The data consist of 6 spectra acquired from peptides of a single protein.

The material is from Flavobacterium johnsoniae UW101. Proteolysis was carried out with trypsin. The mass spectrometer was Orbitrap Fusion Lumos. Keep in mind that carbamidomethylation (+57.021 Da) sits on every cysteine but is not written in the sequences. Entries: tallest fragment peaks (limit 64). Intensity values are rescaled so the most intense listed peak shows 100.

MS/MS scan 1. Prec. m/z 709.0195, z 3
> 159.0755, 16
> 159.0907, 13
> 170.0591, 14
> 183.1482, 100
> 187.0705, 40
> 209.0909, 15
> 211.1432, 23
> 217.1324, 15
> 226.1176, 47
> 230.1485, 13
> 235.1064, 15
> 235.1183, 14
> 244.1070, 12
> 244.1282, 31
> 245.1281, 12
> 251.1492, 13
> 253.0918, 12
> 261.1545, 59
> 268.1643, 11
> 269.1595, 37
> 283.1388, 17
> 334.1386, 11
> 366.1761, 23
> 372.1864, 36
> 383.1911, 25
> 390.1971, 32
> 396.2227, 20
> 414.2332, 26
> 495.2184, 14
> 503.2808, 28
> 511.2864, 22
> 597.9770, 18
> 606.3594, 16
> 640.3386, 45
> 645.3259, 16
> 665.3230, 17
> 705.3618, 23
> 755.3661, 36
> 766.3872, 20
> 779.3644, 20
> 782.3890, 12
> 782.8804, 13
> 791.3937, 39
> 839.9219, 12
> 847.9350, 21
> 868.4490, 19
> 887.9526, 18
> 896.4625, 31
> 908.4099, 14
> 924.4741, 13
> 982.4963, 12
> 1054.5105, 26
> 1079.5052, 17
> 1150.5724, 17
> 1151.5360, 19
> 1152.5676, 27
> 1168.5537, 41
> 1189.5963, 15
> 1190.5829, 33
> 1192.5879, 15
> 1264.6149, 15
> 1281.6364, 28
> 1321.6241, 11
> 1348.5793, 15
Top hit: ADFPIGDKLNGEIDHIENK - 0.99
Peak assignments:
> 159.0755, 16 [a2]
> 159.0907, 13 [n/a]
> 170.0591, 14 [n/a]
> 183.1482, 100 [int. PI-CO]
> 187.0705, 40 [b2]
> 209.0909, 15 [n/a]
> 211.1432, 23 [int. PI]
> 217.1324, 15 [int. FP-CO]
> 226.1176, 47 [n/a]
> 230.1485, 13 [n/a]
> 235.1064, 15 [n/a]
> 235.1183, 14 [n/a]
> 244.1070, 12 [n/a]
> 244.1282, 31 [y2-NH3]
> 245.1281, 12 [int. FP]
> 251.1492, 13 [int. HI]
> 253.0918, 12 [int. DH]
> 261.1545, 59 [y2]
> 268.1643, 11 [int. PIG]
> 269.1595, 37 [n/a]
> 283.1388, 17 [n/a]
> 334.1386, 11 [b3]
> 366.1761, 23 [int. IDH]
> 372.1864, 36 [y3-H2O]
> 383.1911, 25 [int. PIGD]
> 390.1971, 32 [y3]
> 396.2227, 20 [n/a]
> 414.2332, 26 [int. IGDK]
> 495.2184, 14 [int. EIDH]
> 503.2808, 28 [y4]
> 511.2864, 22 [int. PIGDK]
> 597.9770, 18 [y16^3]
> 606.3594, 16 [n/a]
> 640.3386, 45 [y5]
> 645.3259, 16 [n/a]
> 665.3230, 17 [n/a]
> 705.3618, 23 [n/a]
> 755.3661, 36 [y6]
> 766.3872, 20 [n/a]
> 779.3644, 20 [n/a]
> 782.3890, 12 [y14-H2O^2]
> 782.8804, 13 [y14-NH3^2]
> 791.3937, 39 [y14^2]
> 839.9219, 12 [n/a]
> 847.9350, 21 [y15^2]
> 868.4490, 19 [y7]
> 887.9526, 18 [y16-NH3^2]
> 896.4625, 31 [y16^2]
> 908.4099, 14 [n/a]
> 924.4741, 13 [n/a]
> 982.4963, 12 [n/a]
> 1054.5105, 26 [y9]
> 1079.5052, 17 [n/a]
> 1150.5724, 17 [n/a]
> 1151.5360, 19 [y10-NH3]
> 1152.5676, 27 [n/a]
> 1168.5537, 41 [y10]
> 1189.5963, 15 [n/a]
> 1190.5829, 33 [n/a]
> 1192.5879, 15 [n/a]
> 1264.6149, 15 [y11-NH3]
> 1281.6364, 28 [y11]
> 1321.6241, 11 [n/a]
> 1348.5793, 15 [n/a]

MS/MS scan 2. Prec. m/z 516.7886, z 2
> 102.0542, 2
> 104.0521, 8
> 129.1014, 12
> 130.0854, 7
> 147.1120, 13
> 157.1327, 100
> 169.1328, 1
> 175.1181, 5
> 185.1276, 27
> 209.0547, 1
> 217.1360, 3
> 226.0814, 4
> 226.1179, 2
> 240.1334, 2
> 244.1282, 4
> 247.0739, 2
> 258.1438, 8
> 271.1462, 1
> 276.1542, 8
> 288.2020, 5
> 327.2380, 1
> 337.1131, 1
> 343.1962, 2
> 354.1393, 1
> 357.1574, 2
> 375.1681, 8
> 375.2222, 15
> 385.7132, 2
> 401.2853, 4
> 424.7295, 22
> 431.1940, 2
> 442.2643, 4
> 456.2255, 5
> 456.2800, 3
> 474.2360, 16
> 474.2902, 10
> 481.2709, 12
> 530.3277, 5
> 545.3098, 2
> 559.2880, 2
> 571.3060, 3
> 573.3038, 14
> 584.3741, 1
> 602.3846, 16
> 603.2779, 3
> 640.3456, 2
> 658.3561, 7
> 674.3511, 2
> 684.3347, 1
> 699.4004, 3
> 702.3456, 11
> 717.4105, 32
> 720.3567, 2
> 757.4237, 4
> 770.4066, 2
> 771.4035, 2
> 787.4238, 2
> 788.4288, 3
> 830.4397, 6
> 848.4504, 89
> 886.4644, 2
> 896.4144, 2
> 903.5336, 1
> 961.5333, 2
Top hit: AIMDKVVEK - 0.99
Peak assignments:
> 102.0542, 2 [Imm-E]
> 104.0521, 8 [Imm-M]
> 129.1014, 12 [y1-H2O]
> 130.0854, 7 [y1-NH3]
> 147.1120, 13 [y1]
> 157.1327, 100 [a2]
> 169.1328, 1 [n/a]
> 175.1181, 5 [n/a]
> 185.1276, 27 [b2]
> 209.0547, 1 [n/a]
> 217.1360, 3 [n/a]
> 226.0814, 4 [n/a]
> 226.1179, 2 [n/a]
> 240.1334, 2 [n/a]
> 244.1282, 4 [int. DK]
> 247.0739, 2 [int. MD]
> 258.1438, 8 [y2-H2O]
> 271.1462, 1 [n/a]
> 276.1542, 8 [y2]
> 288.2020, 5 [n/a]
> 327.2380, 1 [int. KVV]
> 337.1131, 1 [n/a]
> 343.1962, 2 [int. DKV]
> 354.1393, 1 [n/a]
> 357.1574, 2 [n/a]
> 375.1681, 8 [int. MDK]
> 375.2222, 15 [y3]
> 385.7132, 2 [n/a]
> 401.2853, 4 [n/a]
> 424.7295, 22 [y7^2]
> 431.1940, 2 [b4]
> 442.2643, 4 [int. DKVV]
> 456.2255, 5 [n/a]
> 456.2800, 3 [y4-H2O]
> 474.2360, 16 [int. MDKV]
> 474.2902, 10 [y4]
> 481.2709, 12 [y8^2]
> 530.3277, 5 [n/a]
> 545.3098, 2 [n/a]
> 559.2880, 2 [b5]
> 571.3060, 3 [n/a]
> 573.3038, 14 [n/a]
> 584.3741, 1 [y5-H2O]
> 602.3846, 16 [y5]
> 603.2779, 3 [n/a]
> 640.3456, 2 [b6-H2O]
> 658.3561, 7 [b6]
> 674.3511, 2 [n/a]
> 684.3347, 1 [n/a]
> 699.4004, 3 [y6-H2O]
> 702.3456, 11 [n/a]
> 717.4105, 32 [y6]
> 720.3567, 2 [n/a]
> 757.4237, 4 [b7]
> 770.4066, 2 [n/a]
> 771.4035, 2 [n/a]
> 787.4238, 2 [n/a]
> 788.4288, 3 [n/a]
> 830.4397, 6 [y7-H2O]
> 848.4504, 89 [y7]
> 886.4644, 2 [b8]
> 896.4144, 2 [n/a]
> 903.5336, 1 [n/a]
> 961.5333, 2 [y8]

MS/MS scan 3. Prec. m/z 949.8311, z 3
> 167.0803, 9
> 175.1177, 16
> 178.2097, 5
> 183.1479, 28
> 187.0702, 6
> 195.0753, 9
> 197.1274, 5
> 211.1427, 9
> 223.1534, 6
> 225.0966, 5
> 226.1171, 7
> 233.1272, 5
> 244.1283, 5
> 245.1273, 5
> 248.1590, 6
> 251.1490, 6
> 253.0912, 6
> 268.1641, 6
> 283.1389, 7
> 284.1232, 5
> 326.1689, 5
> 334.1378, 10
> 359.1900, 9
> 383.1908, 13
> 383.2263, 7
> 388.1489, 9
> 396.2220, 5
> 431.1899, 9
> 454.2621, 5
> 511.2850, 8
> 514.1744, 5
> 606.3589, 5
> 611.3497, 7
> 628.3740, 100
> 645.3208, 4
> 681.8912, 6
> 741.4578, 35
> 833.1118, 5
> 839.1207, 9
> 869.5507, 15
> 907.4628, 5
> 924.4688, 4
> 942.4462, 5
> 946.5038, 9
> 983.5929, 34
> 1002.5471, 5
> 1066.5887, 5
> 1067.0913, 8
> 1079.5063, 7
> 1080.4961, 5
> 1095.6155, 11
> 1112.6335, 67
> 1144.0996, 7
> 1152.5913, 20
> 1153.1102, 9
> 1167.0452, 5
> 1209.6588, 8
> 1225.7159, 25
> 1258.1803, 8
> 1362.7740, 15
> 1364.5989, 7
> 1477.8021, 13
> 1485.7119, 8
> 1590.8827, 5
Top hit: ADFPIGDKLNGEIDHIENKIPTAIAR - 0.99
Peak assignments:
> 167.0803, 9 [n/a]
> 175.1177, 16 [y1]
> 178.2097, 5 [n/a]
> 183.1479, 28 [int. PI-CO]
> 187.0702, 6 [b2]
> 195.0753, 9 [n/a]
> 197.1274, 5 [n/a]
> 211.1427, 9 [int. PI]
> 223.1534, 6 [int. HI-CO]
> 225.0966, 5 [int. DH-CO]
> 226.1171, 7 [n/a]
> 233.1272, 5 [n/a]
> 244.1283, 5 [int. DK]
> 245.1273, 5 [int. FP]
> 248.1590, 6 [n/a]
> 251.1490, 6 [int. HI]
> 253.0912, 6 [int. DH]
> 268.1641, 6 [int. PIG]
> 283.1389, 7 [n/a]
> 284.1232, 5 [n/a]
> 326.1689, 5 [n/a]
> 334.1378, 10 [b3]
> 359.1900, 9 [n/a]
> 383.1908, 13 [int. PIGD]
> 383.2263, 7 [int. IPTA]
> 388.1489, 9 [n/a]
> 396.2220, 5 [n/a]
> 431.1899, 9 [b4]
> 454.2621, 5 [int. PTAIA]
> 511.2850, 8 [int. PIGDK]
> 514.1744, 5 [n/a]
> 606.3589, 5 [n/a]
> 611.3497, 7 [y6-NH3]
> 628.3740, 100 [y6]
> 645.3208, 4 [n/a]
> 681.8912, 6 [y12^2]
> 741.4578, 35 [y7]
> 833.1118, 5 [n/a]
> 839.1207, 9 [n/a]
> 869.5507, 15 [y8]
> 907.4628, 5 [n/a]
> 924.4688, 4 [n/a]
> 942.4462, 5 [n/a]
> 946.5038, 9 [n/a]
> 983.5929, 34 [y9]
> 1002.5471, 5 [y18^2]
> 1066.5887, 5 [y19^2]
> 1067.0913, 8 [y19^2 isotope]
> 1079.5063, 7 [n/a]
> 1080.4961, 5 [n/a]
> 1095.6155, 11 [y10-NH3]
> 1112.6335, 67 [y10]
> 1144.0996, 7 [y21-NH3^2]
> 1152.5913, 20 [n/a]
> 1153.1102, 9 [n/a]
> 1167.0452, 5 [n/a]
> 1209.6588, 8 [n/a]
> 1225.7159, 25 [y11]
> 1258.1803, 8 [n/a]
> 1362.7740, 15 [y12]
> 1364.5989, 7 [n/a]
> 1477.8021, 13 [y13]
> 1485.7119, 8 [b14]
> 1590.8827, 5 [y14]

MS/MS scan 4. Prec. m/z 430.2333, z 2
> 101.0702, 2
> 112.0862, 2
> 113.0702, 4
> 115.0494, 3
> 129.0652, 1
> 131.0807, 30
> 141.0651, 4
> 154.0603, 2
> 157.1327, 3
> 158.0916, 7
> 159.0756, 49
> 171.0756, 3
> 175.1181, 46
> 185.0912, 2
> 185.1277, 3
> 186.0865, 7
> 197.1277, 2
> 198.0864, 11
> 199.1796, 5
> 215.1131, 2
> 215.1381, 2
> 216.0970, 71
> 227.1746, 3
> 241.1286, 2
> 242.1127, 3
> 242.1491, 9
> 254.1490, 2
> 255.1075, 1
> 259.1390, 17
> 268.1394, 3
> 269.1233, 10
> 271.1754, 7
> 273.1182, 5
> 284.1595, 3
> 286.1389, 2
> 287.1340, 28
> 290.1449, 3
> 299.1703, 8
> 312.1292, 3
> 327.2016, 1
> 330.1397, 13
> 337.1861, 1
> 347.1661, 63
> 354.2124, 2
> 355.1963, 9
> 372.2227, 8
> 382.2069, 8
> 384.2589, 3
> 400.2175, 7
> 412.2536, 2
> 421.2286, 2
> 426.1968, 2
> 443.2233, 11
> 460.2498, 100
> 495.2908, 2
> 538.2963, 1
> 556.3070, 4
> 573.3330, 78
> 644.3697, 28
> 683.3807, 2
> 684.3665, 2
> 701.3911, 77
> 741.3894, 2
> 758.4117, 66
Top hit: TGGALLGDR - 0.99
Peak assignments:
> 101.0702, 2 [int. GA-CO]
> 112.0862, 2 [Imm-R-NH3]
> 113.0702, 4 [n/a]
> 115.0494, 3 [int. GG]
> 129.0652, 1 [int. GA]
> 131.0807, 30 [a2]
> 141.0651, 4 [b2-H2O]
> 154.0603, 2 [n/a]
> 157.1327, 3 [int. AL-CO]
> 158.0916, 7 [y1-NH3]
> 159.0756, 49 [b2]
> 171.0756, 3 [n/a]
> 175.1181, 46 [y1]
> 185.0912, 2 [n/a]
> 185.1277, 3 [int. AL]
> 186.0865, 7 [int. GGA]
> 197.1277, 2 [n/a]
> 198.0864, 11 [b3-H2O]
> 199.1796, 5 [int. LL-CO]
> 215.1131, 2 [n/a]
> 215.1381, 2 [n/a]
> 216.0970, 71 [b3]
> 227.1746, 3 [int. LL]
> 241.1286, 2 [n/a]
> 242.1127, 3 [n/a]
> 242.1491, 9 [int. GAL]
> 254.1490, 2 [n/a]
> 255.1075, 1 [n/a]
> 259.1390, 17 [a4]
> 268.1394, 3 [n/a]
> 269.1233, 10 [b4-H2O]
> 271.1754, 7 [n/a]
> 273.1182, 5 [y2-NH3]
> 284.1595, 3 [n/a]
> 286.1389, 2 [int. LGD]
> 287.1340, 28 [b4]
> 290.1449, 3 [y2]
> 299.1703, 8 [int. GGAL]
> 312.1292, 3 [n/a]
> 327.2016, 1 [n/a]
> 330.1397, 13 [y3-NH3]
> 337.1861, 1 [n/a]
> 347.1661, 63 [y3]
> 354.2124, 2 [n/a]
> 355.1963, 9 [n/a]
> 372.2227, 8 [a5]
> 382.2069, 8 [b5-H2O]
> 384.2589, 3 [n/a]
> 400.2175, 7 [b5]
> 412.2536, 2 [n/a]
> 421.2286, 2 [precursor-H2O^2]
> 426.1968, 2 [n/a]
> 443.2233, 11 [y4-NH3]
> 460.2498, 100 [y4]
> 495.2908, 2 [b6-H2O]
> 538.2963, 1 [n/a]
> 556.3070, 4 [y5-NH3]
> 573.3330, 78 [y5]
> 644.3697, 28 [y6]
> 683.3807, 2 [y7-H2O]
> 684.3665, 2 [y7-NH3]
> 701.3911, 77 [y7]
> 741.3894, 2 [y8-NH3]
> 758.4117, 66 [y8]

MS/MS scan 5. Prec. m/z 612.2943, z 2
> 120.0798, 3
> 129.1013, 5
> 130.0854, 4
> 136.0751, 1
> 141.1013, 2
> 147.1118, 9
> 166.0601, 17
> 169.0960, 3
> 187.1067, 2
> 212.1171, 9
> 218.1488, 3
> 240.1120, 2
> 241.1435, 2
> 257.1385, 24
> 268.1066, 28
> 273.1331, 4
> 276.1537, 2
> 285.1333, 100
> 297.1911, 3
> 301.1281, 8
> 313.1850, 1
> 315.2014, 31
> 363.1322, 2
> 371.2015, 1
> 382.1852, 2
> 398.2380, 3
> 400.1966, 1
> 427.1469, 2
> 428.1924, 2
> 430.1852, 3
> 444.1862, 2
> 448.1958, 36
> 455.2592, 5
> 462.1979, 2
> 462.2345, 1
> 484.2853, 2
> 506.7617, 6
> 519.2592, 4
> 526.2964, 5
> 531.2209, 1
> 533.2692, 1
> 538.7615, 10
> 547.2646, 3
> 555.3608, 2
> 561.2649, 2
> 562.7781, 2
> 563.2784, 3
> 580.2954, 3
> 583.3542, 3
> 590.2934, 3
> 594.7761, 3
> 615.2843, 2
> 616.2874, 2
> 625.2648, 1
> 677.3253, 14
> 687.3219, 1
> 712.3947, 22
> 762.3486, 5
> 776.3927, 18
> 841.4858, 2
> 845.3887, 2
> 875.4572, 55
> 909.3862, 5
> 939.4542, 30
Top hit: FHYVSAGM[Oxidation]PAK - 0.99
Peak assignments:
> 120.0798, 3 [Imm-F]
> 129.1013, 5 [y1-H2O]
> 130.0854, 4 [y1-NH3]
> 136.0751, 1 [Imm-Y]
> 141.1013, 2 [int. PA-CO]
> 147.1118, 9 [y1]
> 166.0601, 17 [n/a]
> 169.0960, 3 [int. PA]
> 187.1067, 2 [int. VS]
> 212.1171, 9 [n/a]
> 218.1488, 3 [y2]
> 240.1120, 2 [n/a]
> 241.1435, 2 [n/a]
> 257.1385, 24 [a2]
> 268.1066, 28 [n/a]
> 273.1331, 4 [int. HY-CO]
> 276.1537, 2 [n/a]
> 285.1333, 100 [b2]
> 297.1911, 3 [y3-H2O]
> 301.1281, 8 [int. HY]
> 313.1850, 1 [n/a]
> 315.2014, 31 [y3]
> 363.1322, 2 [int. SAGM[Oxidation]]
> 371.2015, 1 [n/a]
> 382.1852, 2 [n/a]
> 398.2380, 3 [y4-CH4SO]
> 400.1966, 1 [int. HYV]
> 427.1469, 2 [n/a]
> 428.1924, 2 [n/a]
> 430.1852, 3 [b3-H2O]
> 444.1862, 2 [n/a]
> 448.1958, 36 [b3]
> 455.2592, 5 [y5-CH4SO]
> 462.1979, 2 [n/a]
> 462.2345, 1 [y4]
> 484.2853, 2 [n/a]
> 506.7617, 6 [y10-CH4SO^2]
> 519.2592, 4 [y5]
> 526.2964, 5 [y6-CH4SO]
> 531.2209, 1 [n/a]
> 533.2692, 1 [n/a]
> 538.7615, 10 [y10^2]
> 547.2646, 3 [b4]
> 555.3608, 2 [n/a]
> 561.2649, 2 [n/a]
> 562.7781, 2 [n/a]
> 563.2784, 3 [n/a]
> 580.2954, 3 [precursor-CH4SO^2]
> 583.3542, 3 [n/a]
> 590.2934, 3 [y6]
> 594.7761, 3 [n/a]
> 615.2843, 2 [n/a]
> 616.2874, 2 [b5-H2O]
> 625.2648, 1 [n/a]
> 677.3253, 14 [y7]
> 687.3219, 1 [b6-H2O]
> 712.3947, 22 [y8-CH4SO]
> 762.3486, 5 [b7]
> 776.3927, 18 [y8]
> 841.4858, 2 [n/a]
> 845.3887, 2 [b8-CH4SO]
> 875.4572, 55 [y9-CH4SO]
> 909.3862, 5 [b8]
> 939.4542, 30 [y9]

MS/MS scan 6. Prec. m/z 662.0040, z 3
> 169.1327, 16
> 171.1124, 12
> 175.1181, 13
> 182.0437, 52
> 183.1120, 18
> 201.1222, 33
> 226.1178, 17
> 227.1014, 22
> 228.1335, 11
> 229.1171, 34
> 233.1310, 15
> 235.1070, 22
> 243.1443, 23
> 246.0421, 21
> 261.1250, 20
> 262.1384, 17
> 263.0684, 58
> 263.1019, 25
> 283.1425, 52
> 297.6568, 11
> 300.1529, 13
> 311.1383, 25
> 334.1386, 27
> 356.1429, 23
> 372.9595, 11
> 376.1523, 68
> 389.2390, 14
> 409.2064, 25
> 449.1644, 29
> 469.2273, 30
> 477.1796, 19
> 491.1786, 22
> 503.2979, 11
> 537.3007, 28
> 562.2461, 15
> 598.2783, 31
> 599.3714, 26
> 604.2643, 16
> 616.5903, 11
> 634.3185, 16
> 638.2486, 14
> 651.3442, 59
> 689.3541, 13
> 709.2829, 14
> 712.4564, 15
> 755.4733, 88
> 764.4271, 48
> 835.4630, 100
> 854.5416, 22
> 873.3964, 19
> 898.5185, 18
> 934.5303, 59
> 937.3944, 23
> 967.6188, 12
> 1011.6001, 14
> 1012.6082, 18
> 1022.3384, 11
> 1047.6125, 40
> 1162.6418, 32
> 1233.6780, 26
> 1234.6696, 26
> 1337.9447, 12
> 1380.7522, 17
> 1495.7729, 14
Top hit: IDM[Oxidation]LDFADLVALNKFDK - 0.99
Peak assignments:
> 169.1327, 16 [n/a]
> 171.1124, 12 [n/a]
> 175.1181, 13 [n/a]
> 182.0437, 52 [n/a]
> 183.1120, 18 [n/a]
> 201.1222, 33 [a2]
> 226.1178, 17 [n/a]
> 227.1014, 22 [n/a]
> 228.1335, 11 [n/a]
> 229.1171, 34 [b2]
> 233.1310, 15 [n/a]
> 235.1070, 22 [n/a]
> 243.1443, 23 [n/a]
> 246.0421, 21 [n/a]
> 261.1250, 20 [n/a]
> 262.1384, 17 [y2]
> 263.0684, 58 [n/a]
> 263.1019, 25 [n/a]
> 283.1425, 52 [n/a]
> 297.6568, 11 [n/a]
> 300.1529, 13 [int. ADL]
> 311.1383, 25 [n/a]
> 334.1386, 27 [int. DFA]
> 356.1429, 23 [n/a]
> 372.9595, 11 [n/a]
> 376.1523, 68 [b3]
> 389.2390, 14 [n/a]
> 409.2064, 25 [y3]
> 449.1644, 29 [int. DFAD]
> 469.2273, 30 [n/a]
> 477.1796, 19 [n/a]
> 491.1786, 22 [int. DM[Oxidation]LD]
> 503.2979, 11 [int. LNKF]
> 537.3007, 28 [y4]
> 562.2461, 15 [n/a]
> 598.2783, 31 [n/a]
> 599.3714, 26 [n/a]
> 604.2643, 16 [b5]
> 616.5903, 11 [n/a]
> 634.3185, 16 [y5-NH3]
> 638.2486, 14 [n/a]
> 651.3442, 59 [y5]
> 689.3541, 13 [n/a]
> 709.2829, 14 [n/a]
> 712.4564, 15 [n/a]
> 755.4733, 88 [n/a]
> 764.4271, 48 [y6]
> 835.4630, 100 [y7]
> 854.5416, 22 [n/a]
> 873.3964, 19 [b8-CH4SO]
> 898.5185, 18 [n/a]
> 934.5303, 59 [y8]
> 937.3944, 23 [b8]
> 967.6188, 12 [n/a]
> 1011.6001, 14 [n/a]
> 1012.6082, 18 [n/a]
> 1022.3384, 11 [n/a]
> 1047.6125, 40 [y9]
> 1162.6418, 32 [y10]
> 1233.6780, 26 [y11]
> 1234.6696, 26 [n/a]
> 1337.9447, 12 [n/a]
> 1380.7522, 17 [y12]
> 1495.7729, 14 [y13]

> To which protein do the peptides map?
Fused isobutyryl-CoA mutase (icmF, A5FHG1).

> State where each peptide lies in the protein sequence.
ADFPIGDKLNGEIDHIENK (143-161), ADFPIGDKLNGEIDHIENKIPTAIAR (143-168), TGGALLGDR (241-249), IDMLDFADLVALNKFDK (331-347), AIMDKVVEK (396-404), FHYVSAGMPAK (620-630).

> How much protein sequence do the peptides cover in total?
Covered residues: 72/1146 (6%).